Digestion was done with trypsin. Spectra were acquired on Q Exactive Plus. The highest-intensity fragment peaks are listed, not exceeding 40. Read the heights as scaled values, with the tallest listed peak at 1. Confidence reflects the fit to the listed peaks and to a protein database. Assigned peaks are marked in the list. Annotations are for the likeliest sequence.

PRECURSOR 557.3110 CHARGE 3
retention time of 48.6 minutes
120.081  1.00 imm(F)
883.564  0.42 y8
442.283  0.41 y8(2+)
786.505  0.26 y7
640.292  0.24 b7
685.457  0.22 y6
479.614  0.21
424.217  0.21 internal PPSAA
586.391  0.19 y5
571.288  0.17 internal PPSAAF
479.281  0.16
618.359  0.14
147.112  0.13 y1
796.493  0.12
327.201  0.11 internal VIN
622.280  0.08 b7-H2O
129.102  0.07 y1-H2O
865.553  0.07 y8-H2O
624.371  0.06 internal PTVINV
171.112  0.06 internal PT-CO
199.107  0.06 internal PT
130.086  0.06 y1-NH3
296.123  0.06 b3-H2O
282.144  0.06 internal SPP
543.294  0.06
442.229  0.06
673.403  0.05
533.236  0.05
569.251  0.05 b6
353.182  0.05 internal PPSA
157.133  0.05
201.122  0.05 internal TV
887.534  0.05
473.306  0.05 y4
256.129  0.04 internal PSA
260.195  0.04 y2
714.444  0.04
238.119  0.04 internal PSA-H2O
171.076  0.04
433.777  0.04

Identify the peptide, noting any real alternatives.
ESPPSAAFPTVINVLK (prob. 99%)

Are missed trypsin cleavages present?
No site was missed.

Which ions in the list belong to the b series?
b6 and b7.

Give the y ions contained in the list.
y1, y2, y4, y5, y6, y7 and y8.